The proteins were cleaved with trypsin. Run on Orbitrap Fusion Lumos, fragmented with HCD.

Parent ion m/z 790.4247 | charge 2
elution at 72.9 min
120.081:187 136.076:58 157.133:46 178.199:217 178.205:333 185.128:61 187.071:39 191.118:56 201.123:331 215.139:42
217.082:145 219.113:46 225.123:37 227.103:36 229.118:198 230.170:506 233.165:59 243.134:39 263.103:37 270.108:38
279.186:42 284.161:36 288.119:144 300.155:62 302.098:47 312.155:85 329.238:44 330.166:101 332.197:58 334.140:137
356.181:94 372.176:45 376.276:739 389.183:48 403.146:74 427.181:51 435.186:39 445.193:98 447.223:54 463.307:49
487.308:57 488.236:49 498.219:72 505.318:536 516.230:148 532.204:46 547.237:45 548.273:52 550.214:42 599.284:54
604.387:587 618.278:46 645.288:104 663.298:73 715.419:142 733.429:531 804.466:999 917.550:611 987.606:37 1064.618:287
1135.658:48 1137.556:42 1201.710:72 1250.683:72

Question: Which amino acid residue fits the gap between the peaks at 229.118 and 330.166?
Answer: Between the peaks lies a gap of 101.048, matching threonine (T), for which the residue mass is 101.048.

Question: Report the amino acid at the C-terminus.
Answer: Lysine, K.

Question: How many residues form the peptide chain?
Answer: The peptide has 12 residues.

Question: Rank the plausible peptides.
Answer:
  DLTDAFLAEVEK(tmt) (99%)

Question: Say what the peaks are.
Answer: 804.466 = y5 | 376.276 = y1 | 917.550 = y6 | 604.387 = y3 | 505.318 = y2 | 733.429 = y4 | 230.170 = intact tag | 201.123 = a2 | 1064.618 = y7 | 229.118 = b2 | 120.081 = imm. F | 516.230 = b5 | 217.082 = internal TD | 288.119 = internal TDA | 715.419 = y4-H2O | 334.140 = internal DAF | 645.288 = b6-H2O | 330.166 = b3 | 445.193 = b4 | 312.155 = b3-H2O | 663.298 = b6 | 1250.683 = y9 | 498.219 = b5-H2O | 300.155 = internal AEV | 185.128 = internal LA | 332.197 = internal AFL | 487.308 = y2-H2O | 191.118 = internal AF-CO | 447.223 = internal DAFL | 427.181 = b4-H2O | 488.236 = a5 | 1135.658 = y8 | 219.113 = internal AF | 157.133 = internal LA-CO | 215.139 = internal LT | 187.071 = internal DA | 435.186 = internal TDAF | 270.108 = internal TDA-H2O